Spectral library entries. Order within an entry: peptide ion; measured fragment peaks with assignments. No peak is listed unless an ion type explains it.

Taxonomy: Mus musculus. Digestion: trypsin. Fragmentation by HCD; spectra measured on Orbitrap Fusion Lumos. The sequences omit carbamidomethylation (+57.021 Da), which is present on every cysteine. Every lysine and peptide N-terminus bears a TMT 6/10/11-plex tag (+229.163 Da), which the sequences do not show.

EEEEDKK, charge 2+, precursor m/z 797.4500
    mz:230.170 abundance:80 annotation:tag ion
    mz:331.218 abundance:11 annotation:a(1)
    mz:359.213 abundance:20 annotation:b(1)
    mz:376.276 abundance:23 annotation:y(1)
    mz:488.256 abundance:16 annotation:b(2)
    mz:617.298 abundance:18 annotation:b(3)
    mz:618.348 abundance:14 annotation:y(6)^2
    mz:733.534 abundance:100 annotation:y(2)
    mz:746.340 abundance:17 annotation:b(4)
    mz:788.446 abundance:30 annotation:p-H2O^2
    mz:848.561 abundance:21 annotation:y(3)
    mz:861.368 abundance:96 annotation:b(5)
    mz:977.603 abundance:18 annotation:y(4)
    mz:1106.646 abundance:24 annotation:y(5)
    mz:1218.627 abundance:17 annotation:b(6)
    mz:1235.688 abundance:28 annotation:y(6)
Confidence in the match: 99%